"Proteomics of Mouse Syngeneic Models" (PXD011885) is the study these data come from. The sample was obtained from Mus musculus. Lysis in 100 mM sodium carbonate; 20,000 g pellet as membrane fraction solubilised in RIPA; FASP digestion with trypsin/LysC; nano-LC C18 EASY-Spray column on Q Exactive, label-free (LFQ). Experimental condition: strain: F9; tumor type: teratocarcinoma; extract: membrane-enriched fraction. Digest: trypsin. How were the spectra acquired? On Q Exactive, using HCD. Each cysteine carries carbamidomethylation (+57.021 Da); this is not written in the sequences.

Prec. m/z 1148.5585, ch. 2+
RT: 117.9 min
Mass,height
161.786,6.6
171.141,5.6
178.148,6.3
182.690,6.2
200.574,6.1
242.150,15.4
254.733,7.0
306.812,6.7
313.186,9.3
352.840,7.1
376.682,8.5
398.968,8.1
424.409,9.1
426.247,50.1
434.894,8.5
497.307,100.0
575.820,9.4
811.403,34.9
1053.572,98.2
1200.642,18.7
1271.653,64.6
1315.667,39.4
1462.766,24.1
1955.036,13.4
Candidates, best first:
- LQAEDYNFDFPVSCLPGPVK 0.90
Modified residues: only the fixed ones | Formula: C105H154N24O32S | Monoisotopic mass: 2295.0882 Da | Error: +6.2 ppm | Bond coverage: 6 of 19 | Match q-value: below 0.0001 | From protein: Sphingomyelin phosphodiesterase 4 (Smpd4, Q6ZPR5) | Position in protein: 100-119 | Precursor neutral mass: 2295.102 Da
Marked peaks: {"b2": 242.150, "b3": 313.186, "y5": 497.307, "y10": 1053.572, "y11": 1200.642, "y12": 1315.667}